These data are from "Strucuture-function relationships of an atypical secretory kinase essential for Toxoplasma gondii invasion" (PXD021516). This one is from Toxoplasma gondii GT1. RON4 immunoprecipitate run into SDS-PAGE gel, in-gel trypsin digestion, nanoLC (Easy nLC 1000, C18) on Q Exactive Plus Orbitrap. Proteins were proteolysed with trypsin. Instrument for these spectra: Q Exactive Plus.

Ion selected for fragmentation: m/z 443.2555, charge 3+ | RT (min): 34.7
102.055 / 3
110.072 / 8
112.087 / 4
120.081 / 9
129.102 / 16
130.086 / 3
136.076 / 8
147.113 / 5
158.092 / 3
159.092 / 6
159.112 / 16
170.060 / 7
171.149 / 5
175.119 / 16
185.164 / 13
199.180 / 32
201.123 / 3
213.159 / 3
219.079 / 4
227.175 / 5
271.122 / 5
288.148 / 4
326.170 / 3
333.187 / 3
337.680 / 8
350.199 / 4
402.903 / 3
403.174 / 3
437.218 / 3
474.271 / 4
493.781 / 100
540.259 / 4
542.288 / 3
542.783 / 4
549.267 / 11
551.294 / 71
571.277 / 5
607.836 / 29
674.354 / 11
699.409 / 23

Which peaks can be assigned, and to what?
{"imm(R-NH3)": 112.09, "y1-NH3": 158.09, "y1": 175.12, "internal LV-CO": 185.16, "a2": 199.18, "internal LV": 213.16, "b2": 227.18, "internal MR": 288.15, "y3": 333.19, "internal DMR": 403.17, "y9(2+)": 493.78, "y10-H2O(2+)": 542.29, "y10-NH3(2+)": 542.78, "y10(2+)": 551.29, "y11(2+)": 607.84, "y7": 699.41}

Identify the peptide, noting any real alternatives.
IIDMRPGLVASR (prob. 99%)

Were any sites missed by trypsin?
None.

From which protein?
Putative ubiquitin (TGGT1_248460, A0A125YL82), residues 40 to 51.

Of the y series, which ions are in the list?
y1, y3, y7, y9, y10 and y11.

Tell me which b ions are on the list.
b2.